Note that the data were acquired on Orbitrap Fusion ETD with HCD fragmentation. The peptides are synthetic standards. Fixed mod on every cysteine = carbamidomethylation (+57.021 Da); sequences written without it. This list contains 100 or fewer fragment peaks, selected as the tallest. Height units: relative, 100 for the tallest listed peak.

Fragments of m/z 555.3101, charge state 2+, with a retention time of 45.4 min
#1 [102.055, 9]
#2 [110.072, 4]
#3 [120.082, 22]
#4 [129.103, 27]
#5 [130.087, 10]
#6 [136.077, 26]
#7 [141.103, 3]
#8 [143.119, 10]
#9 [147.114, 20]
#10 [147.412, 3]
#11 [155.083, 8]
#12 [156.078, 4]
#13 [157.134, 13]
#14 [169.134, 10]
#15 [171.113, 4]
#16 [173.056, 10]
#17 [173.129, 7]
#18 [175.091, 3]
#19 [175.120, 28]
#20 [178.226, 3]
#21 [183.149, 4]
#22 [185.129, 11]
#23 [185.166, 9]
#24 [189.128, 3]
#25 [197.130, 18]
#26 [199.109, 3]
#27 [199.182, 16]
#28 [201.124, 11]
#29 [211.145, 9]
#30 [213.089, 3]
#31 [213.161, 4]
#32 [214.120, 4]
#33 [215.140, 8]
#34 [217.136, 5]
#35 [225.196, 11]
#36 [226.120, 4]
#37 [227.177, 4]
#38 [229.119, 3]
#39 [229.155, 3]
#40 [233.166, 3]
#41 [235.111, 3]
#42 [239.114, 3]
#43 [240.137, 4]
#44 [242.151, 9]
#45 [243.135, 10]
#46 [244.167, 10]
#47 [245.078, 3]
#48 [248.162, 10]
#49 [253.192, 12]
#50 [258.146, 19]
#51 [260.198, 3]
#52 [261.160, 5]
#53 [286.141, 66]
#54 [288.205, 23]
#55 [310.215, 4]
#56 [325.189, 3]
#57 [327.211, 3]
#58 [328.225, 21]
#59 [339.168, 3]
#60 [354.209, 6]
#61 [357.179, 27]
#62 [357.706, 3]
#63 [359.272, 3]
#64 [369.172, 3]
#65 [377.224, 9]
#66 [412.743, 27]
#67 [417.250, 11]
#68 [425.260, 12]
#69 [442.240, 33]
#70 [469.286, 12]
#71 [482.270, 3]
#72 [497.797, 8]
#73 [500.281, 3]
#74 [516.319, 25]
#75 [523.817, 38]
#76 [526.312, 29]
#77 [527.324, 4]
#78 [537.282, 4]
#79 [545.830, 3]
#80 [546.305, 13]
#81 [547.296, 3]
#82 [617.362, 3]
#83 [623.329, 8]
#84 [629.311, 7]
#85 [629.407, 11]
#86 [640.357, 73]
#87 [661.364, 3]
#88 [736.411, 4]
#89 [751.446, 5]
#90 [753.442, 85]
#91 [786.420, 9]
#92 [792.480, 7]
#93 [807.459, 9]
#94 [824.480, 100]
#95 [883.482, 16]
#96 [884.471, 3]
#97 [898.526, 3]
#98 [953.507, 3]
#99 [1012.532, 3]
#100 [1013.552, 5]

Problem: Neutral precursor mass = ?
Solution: Result 1108.606 Da; calc: (m/z − 1.00728) × 2.

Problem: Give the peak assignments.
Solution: 175.120 is y1 +R, 288.205 is y2 +L, 425.260 is y3 +H, 526.312 is y4 +T, 640.357 is y5 +N, 753.442 is y6 +L, 377.224 is y6++, 824.480 is y7 +A, 412.743 is y7++, 469.286 is y8++ +L, 497.797 is y9++ +G, 173.056 is b2 +DG, 286.141 is b3 +L, 357.179 is b4 +A, 623.329 is y5-NH3, 736.411 is y6-NH3, 807.459 is y7-NH3, 339.168 is b4-H2O, 258.146 is a3, 546.305 is precursor-H2O++, 143.119 is internal-GL-CO, 157.134 is internal-LA-CO, 171.113 is internal-GL, 185.129 is internal-LA, 239.114 is internal-TH, 242.151 is internal-GLA, 110.072 is imm H, 527.324 is y4 isotope

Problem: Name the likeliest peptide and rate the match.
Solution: DGLALNTHLR
Assignment confidence: confident, 99%
Lower-ranked matches: nothing close

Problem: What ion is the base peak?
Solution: That peak, m/z 824.480, is y7: the last 7 residues (ALNTHLR), charge 1+.

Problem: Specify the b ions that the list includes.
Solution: b2, b3 and b4.